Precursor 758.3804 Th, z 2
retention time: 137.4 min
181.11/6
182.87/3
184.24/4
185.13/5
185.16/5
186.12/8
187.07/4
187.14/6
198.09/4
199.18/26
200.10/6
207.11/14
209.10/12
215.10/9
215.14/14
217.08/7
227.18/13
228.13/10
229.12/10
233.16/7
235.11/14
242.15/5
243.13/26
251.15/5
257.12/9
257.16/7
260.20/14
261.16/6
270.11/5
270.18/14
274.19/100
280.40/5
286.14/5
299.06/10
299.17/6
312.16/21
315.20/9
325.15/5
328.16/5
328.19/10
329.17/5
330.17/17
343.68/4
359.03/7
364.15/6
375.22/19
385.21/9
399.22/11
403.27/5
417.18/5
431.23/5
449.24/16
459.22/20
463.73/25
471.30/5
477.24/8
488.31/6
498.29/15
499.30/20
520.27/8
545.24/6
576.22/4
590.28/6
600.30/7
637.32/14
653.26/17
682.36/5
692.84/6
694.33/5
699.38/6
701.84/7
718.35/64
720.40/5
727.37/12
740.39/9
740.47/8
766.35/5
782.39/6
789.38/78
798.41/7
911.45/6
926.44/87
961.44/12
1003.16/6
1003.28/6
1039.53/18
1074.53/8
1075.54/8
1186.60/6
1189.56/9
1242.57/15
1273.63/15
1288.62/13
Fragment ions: int. HA-28 181.11 | int. AGA 200.10 | int. SF-28 207.11 | int. HA 209.10 | int. DV 215.10 | a2 215.14 | int. ES 217.08 | int. FI-28 233.16 | int. SF 235.11 | b2 243.13 | int. IH 251.15 | y2-17 257.16 | int. FI 261.16 | y2 274.19 | b3-18 312.16 | b3 330.17 | int. ESF 364.15 | a4 449.24 | b4-18 459.22 | y9^2+ 463.73 | b4 477.24 | y10^2+ 520.27 | y5 590.28 | y12^2+ 637.32 | y13-18^2+ 692.84 | a6 699.38 | y13^2+ 701.84 | y7 718.35 | b6 727.37 | y8 789.38 | b7 798.41 | y9 926.44 | y10 1039.53 | y11 1186.60 | b12 1242.57 | y12 1273.63
Interpretation: IESFIHAGASNDVR - 0.99
Bonds covered: 9 of 13
Precursor neutral mass: 1514.746 Da
Order not fixed by the main ion series: G8-A9, S10-D12, V13-R14

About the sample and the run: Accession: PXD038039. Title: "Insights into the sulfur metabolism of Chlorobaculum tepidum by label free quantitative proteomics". Sample origin: Chlorobaculum tepidum TLS. Peptides were generated by digestion with trypsin. Peptides were fragmented with HCD.